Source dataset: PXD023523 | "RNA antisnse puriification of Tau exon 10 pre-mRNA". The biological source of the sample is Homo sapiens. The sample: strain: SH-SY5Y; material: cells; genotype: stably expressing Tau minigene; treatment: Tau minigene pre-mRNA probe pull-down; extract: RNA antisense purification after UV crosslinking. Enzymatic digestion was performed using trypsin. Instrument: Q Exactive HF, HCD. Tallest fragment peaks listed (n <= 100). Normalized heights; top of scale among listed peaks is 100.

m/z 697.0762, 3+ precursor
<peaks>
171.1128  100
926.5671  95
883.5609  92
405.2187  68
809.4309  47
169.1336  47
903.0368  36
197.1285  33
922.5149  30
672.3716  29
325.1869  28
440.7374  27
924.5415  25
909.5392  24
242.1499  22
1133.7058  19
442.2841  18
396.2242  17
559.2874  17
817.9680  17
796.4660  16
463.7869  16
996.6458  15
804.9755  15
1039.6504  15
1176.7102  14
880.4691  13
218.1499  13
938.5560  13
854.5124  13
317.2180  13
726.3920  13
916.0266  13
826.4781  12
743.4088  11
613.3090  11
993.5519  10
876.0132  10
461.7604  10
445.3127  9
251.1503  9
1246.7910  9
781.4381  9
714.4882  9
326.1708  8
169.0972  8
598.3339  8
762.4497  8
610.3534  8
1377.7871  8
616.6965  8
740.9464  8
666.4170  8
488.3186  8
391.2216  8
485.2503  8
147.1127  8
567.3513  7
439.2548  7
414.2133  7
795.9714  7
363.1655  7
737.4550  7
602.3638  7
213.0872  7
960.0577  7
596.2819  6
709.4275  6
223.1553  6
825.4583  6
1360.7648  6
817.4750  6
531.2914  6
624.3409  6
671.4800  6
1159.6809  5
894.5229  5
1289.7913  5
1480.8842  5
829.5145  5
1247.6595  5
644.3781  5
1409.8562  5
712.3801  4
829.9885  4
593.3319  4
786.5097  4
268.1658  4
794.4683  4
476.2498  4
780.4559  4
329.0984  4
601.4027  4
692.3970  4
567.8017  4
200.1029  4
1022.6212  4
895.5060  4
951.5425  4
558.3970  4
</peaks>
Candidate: none found